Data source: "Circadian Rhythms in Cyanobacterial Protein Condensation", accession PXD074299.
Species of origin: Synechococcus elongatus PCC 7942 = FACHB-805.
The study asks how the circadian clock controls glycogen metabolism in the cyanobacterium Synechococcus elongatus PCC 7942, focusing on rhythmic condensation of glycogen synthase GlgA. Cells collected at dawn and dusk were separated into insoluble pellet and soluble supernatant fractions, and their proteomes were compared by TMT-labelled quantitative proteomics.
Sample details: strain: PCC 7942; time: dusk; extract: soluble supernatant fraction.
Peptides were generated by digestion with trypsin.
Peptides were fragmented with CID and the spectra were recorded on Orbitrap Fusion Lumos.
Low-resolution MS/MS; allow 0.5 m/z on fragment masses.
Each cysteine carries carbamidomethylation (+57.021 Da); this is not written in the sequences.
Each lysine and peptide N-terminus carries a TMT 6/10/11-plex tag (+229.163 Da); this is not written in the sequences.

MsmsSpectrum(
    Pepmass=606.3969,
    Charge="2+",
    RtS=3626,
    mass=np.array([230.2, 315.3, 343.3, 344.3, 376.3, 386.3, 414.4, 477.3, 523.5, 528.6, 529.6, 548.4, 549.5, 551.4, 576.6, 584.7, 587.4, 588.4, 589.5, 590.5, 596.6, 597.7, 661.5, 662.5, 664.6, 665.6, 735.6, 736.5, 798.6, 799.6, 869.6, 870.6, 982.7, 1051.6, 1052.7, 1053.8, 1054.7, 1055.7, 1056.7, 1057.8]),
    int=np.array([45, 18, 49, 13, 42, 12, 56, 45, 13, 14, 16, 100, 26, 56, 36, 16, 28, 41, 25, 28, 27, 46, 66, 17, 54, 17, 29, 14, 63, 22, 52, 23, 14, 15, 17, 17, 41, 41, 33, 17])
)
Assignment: LAHLATK [very high]
Chemical formula: C50[13C]8H100N12[15N]2O13; Theoretical neutral mass: 1210.7803 Da; Precursor mass error: -0.9 ppm; Backbone bonds with an ion: 6 of 6
Identified fragments: 315.3 a1, 343.3 b1, 376.3 y1, 386.3 a2, 414.4 b2, 477.3 y2, 523.5 a3, 548.4 y3, 549.5 y3 isotope, 551.4 b3, 597.7 p-H2O^2+, 661.5 y4, 662.5 y4 isotope, 664.6 b4, 665.6 b4 isotope, 735.6 b5, 736.5 b5 isotope, 798.6 y5, 799.6 y5 isotope, 869.6 y6, 870.6 y6 isotope